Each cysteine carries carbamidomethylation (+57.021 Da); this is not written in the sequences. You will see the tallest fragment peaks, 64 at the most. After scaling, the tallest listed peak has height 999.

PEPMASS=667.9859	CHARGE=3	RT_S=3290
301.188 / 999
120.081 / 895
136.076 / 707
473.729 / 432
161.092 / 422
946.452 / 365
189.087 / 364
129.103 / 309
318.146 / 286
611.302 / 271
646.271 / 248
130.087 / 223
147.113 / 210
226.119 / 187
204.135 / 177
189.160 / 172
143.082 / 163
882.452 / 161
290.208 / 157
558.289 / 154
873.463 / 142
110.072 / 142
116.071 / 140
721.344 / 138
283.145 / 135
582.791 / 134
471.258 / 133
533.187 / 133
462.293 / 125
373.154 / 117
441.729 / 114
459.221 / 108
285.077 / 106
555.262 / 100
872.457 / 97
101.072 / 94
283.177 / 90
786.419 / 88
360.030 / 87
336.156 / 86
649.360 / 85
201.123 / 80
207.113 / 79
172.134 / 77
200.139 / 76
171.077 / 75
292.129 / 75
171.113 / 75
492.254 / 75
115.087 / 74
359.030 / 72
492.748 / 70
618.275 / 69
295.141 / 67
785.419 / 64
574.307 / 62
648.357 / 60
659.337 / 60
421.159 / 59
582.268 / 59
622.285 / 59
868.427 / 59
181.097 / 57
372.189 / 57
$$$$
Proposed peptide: TSFYSK[GG]EVPQM[Oxidation]CIPGK
Est. probability: 0.99
Elemental formula: C87H136N22O28S2
Calculated mass: 2000.9336 Da
Mass error: +1.1 ppm
Bond coverage: 8 of 15
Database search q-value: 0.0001
Observed mass: 2000.936 Da
Assignments:
147.113	y1
204.135	y2
301.188	y3
574.307	y5
721.344	y6
946.452	y8
473.729	y8²⁺
189.087	b2
336.156	b3
129.103	y1-H2O
130.087	y1-NH3
283.177	y3-H2O
882.452	y8-CH4SO
441.729	y8-CH4SO²⁺
171.077	b2-H2O
318.146	b3-H2O
161.092	a2
226.119	int PQ
372.189	int K[GG]E
373.154	int PQM[Oxidation]
421.159	int M[Oxidation]CI
459.221	int SK[GG]E
471.258	int K[GG]EV
533.187	int PQM[Oxidation]C
558.289	int SK[GG]EV
622.285	int YSK[GG]E
646.271	int PQM[Oxidation]CI
101.072	imm Q
120.081	imm F
136.076	imm Y

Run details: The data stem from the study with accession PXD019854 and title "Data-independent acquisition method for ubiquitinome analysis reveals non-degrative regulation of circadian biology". The sample was taken from Homo sapiens. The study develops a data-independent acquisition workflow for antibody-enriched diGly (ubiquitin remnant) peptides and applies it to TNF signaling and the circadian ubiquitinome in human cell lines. Sample details: strain: U2OS; material: cells; treatment: MG132 (proteasome inhibitor); dose: 10 µM; time: 4 h; medium: DMEM with 10% fetal bovine serum; extract: diGly (K-ε-GG) antibody enrichment; fraction: pool P1. Proteins were proteolysed with trypsin. Instrument: Q Exactive; fragmentation: HCD.